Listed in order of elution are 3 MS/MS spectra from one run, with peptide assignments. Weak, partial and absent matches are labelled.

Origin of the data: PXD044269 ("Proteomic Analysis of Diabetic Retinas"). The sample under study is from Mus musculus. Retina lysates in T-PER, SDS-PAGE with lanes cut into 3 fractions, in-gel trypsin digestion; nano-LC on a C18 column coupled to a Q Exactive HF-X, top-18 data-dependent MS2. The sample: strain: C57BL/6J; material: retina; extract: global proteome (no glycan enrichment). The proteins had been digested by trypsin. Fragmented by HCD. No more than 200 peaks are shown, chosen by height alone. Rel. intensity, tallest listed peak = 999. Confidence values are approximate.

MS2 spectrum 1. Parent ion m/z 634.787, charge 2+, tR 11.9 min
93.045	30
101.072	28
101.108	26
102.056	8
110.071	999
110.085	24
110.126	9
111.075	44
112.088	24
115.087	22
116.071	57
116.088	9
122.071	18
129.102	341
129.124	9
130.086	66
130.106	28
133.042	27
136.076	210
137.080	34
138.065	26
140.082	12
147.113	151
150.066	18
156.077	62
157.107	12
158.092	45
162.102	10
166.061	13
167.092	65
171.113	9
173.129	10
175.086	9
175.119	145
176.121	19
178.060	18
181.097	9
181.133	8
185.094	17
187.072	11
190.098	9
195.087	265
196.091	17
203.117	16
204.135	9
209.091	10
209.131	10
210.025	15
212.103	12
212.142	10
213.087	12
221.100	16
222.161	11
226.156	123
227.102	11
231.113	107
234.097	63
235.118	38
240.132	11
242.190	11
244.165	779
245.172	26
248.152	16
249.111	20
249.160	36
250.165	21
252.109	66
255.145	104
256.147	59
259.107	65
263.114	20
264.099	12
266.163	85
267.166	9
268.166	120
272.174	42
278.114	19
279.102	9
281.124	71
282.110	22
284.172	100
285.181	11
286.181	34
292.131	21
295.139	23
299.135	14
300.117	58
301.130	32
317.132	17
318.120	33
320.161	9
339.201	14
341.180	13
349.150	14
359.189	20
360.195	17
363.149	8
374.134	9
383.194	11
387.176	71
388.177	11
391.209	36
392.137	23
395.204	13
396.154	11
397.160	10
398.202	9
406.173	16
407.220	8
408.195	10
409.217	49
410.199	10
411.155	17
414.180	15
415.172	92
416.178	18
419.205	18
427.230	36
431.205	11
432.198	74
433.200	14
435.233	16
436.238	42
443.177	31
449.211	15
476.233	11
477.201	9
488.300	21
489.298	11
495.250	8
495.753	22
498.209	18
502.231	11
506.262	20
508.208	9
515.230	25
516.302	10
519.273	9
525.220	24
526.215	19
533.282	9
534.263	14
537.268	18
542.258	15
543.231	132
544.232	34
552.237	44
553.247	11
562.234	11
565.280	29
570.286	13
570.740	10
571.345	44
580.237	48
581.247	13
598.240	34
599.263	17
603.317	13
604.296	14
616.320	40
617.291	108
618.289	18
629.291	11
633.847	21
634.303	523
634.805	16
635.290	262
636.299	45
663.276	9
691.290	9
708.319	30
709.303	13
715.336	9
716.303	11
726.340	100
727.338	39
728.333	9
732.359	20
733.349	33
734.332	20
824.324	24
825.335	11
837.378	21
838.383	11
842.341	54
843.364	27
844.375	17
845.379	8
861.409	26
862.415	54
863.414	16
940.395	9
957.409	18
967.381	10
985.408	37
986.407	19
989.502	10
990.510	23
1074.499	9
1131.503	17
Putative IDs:
1. HGGYQPSDE(+14.02)HK (confidence 0.90)
Peak annotations: 147.113: y1; 284.172: y2; 427.230: y3; 542.258: y4; 629.291: y5; 726.340: y6; 1131.503: y10; 195.087: b2; 252.109: b3; 415.172: b4; 543.231: b5; 842.341: b8; 985.408: b9; 129.102: y1-H2O; 130.086: y1-NH3; 266.163: y2-H2O; 409.217: y3-H2O; 410.199: y3-NH3; 837.378: y7-NH3; 234.097: b3-H2O; 525.220: b5-H2O; 263.114: b5-H2O 2+; 709.303: b7-H2O; 824.324: b8-H2O; 967.381: b9-H2O; 167.092: a2; 387.176: a4; 957.409: a9; 185.094: int PS; 278.114: int GGY; 281.124: int E(+14.02)H; 282.110: int PSD-H2O; 292.131: int YQ; 300.117: int PSD; 349.150: int GYQ; 396.154: int DE(+14.02)H; 406.173: int GGYQ; 443.177: int PSDE(+14.02); 580.237: int PSDE(+14.02)H; 101.072: Q immonium; 101.108: K immonium; 110.071: H immonium; 136.076: Y immonium; 111.075: H immonium isotope; 130.106: y1-H2O isotope; 137.080: Y immonium isotope; 196.091: b2 isotope; 267.166: y2-H2O isotope; 388.177: a4 isotope; 416.178: b4 isotope; 544.232: b5 isotope; 727.338: y6 isotope; 825.335: b8-H2O isotope; 838.383: y7-NH3 isotope; 986.407: b9 isotope

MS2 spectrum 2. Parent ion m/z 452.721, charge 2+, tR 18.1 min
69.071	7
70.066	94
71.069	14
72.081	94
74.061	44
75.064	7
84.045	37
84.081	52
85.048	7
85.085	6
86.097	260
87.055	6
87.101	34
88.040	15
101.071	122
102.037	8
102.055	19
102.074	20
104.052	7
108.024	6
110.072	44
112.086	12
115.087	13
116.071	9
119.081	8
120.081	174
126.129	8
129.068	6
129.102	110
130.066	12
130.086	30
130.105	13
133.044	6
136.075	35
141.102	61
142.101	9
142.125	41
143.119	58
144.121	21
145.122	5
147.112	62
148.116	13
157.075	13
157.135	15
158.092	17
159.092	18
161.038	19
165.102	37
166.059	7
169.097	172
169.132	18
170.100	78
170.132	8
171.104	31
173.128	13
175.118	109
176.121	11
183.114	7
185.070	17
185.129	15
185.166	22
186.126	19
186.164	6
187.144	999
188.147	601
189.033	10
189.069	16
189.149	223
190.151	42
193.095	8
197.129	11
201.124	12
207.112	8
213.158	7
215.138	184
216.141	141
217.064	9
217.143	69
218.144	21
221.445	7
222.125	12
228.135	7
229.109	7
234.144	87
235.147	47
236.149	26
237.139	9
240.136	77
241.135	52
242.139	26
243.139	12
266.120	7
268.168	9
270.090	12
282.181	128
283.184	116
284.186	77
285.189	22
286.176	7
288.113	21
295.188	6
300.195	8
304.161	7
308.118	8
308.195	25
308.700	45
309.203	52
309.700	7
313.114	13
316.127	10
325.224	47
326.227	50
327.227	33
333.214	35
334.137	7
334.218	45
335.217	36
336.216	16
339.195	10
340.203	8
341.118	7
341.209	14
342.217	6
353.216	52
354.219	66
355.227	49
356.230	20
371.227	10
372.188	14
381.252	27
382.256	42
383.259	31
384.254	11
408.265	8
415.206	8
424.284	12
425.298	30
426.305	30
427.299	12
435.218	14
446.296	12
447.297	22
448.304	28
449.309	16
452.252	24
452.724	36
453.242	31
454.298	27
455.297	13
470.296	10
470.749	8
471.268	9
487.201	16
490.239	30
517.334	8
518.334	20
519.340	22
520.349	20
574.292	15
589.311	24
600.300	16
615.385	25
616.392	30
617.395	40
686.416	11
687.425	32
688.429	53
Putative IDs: no peptide assigned

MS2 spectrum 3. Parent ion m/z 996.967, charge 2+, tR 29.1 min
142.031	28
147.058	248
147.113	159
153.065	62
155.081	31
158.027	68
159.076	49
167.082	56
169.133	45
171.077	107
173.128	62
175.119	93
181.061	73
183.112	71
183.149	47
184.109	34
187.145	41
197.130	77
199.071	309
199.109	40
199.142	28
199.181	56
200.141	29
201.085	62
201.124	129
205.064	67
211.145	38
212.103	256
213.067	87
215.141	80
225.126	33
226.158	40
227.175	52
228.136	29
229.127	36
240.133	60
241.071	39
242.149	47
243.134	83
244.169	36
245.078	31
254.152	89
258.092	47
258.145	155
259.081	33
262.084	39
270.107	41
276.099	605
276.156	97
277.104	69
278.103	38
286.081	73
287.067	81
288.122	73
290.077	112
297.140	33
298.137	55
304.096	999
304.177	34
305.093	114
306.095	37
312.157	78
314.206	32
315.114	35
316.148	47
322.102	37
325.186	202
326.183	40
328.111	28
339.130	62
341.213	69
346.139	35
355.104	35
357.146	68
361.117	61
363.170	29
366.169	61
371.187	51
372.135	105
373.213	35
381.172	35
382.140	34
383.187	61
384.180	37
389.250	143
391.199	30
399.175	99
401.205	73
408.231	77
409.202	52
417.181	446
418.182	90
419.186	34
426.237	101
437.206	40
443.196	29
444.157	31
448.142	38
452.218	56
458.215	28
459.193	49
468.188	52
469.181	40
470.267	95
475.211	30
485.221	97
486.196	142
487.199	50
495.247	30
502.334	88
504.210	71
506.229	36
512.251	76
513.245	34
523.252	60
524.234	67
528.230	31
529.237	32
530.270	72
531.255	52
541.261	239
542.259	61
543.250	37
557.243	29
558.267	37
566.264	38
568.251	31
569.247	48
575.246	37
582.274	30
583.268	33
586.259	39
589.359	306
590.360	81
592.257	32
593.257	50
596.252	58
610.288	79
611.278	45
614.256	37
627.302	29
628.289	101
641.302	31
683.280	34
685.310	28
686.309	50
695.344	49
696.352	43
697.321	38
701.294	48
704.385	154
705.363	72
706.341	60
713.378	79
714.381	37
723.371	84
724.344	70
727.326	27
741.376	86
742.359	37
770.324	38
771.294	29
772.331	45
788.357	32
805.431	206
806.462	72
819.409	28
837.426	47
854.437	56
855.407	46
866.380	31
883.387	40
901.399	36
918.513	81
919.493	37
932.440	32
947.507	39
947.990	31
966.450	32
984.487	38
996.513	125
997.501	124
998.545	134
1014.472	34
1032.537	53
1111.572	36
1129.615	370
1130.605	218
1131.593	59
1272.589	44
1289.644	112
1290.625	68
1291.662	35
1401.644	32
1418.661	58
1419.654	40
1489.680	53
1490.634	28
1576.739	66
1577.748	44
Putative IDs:
1. C(+57.02)E(+14.02)LSAEC(+57.02)PNLTDSLLEK (confidence 0.90)
Peak annotations: 147.113: y1; 276.156: y2; 589.359: y5; 704.385: y6; 805.431: y7; 918.513: y8; 1032.537: y9; 1129.615: y10; 1289.644: y11; 1418.661: y12; 1576.739: y14; 304.096: b2; 417.181: b3; 504.210: b4; 575.246: b5; 258.145: y2-H2O; 1272.589: y11-NH3; 1401.644: y12-NH3; 286.081: b2-H2O; 399.175: b3-H2O; 486.196: b4-H2O; 557.243: b5-H2O; 276.099: a2; 298.137: int DSL-H2O; 314.206: int SLL; 316.148: int DSL; 325.186: int PNL; 361.117: int AEC(+57.02); 372.135: int C(+57.02)PN; 401.205: int LSAE; 426.237: int PNLT; 485.221: int C(+57.02)PNL; 541.261: int PNLTD; 277.104: a2 isotope; 418.182: b3 isotope; 419.186: b3 2nd isotope; 487.199: b4-H2O isotope; 590.360: y5 isotope; 1419.654: y12 isotope; 1577.748: y14 isotope